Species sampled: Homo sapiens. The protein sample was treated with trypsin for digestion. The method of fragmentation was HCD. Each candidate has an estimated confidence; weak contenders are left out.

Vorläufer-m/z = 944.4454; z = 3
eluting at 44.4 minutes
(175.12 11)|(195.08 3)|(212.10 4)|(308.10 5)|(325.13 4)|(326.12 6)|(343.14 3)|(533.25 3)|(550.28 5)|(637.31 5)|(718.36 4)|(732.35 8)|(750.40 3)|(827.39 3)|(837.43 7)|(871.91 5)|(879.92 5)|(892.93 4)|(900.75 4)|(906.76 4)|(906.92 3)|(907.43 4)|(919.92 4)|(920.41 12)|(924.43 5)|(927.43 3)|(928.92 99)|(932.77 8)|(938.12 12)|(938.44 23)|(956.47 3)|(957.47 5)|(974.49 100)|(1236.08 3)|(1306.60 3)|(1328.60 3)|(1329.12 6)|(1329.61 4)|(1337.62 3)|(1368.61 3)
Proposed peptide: NPMTNYTTVRREFMDHSISPFMR isolated at M+1
Assignment confidence: fairly confident
Runners-up: none found
Theoretical neutral mass: 2829.3149 Da
Intensity explained: 82%
Bonds covered: 9 of 22
Protein: Sulfotransferase 1A2 (SULT1A2, P50226)
Observed mass: 2830.314 Da (M+1 peak)
Residues the ladder does not order: N1-P2, T4-E12, F13-D15, P20-M22
Assignments:
- 974.49: y8
- 928.92: b15++
- 938.44: precursor-NH3+++
- 920.41: b15-NH3++
- 938.12: precursor-H2O+++
- 175.12: y1
- 732.35: b12++
- 837.43: y7
- 326.12: b3-NH3
- 637.31: y5
- 957.47: y8-NH3
- 550.28: y4
- 919.92: b15-H2O++
- 212.10: b2
- 325.13: b3-H2O
- 533.25: y4-NH3
- 1236.08: y20-NH3++
- 343.14: b3
- 1328.60: b22++
- 195.08: b2-NH3
- 956.47: y8-H2O
- 750.40: y6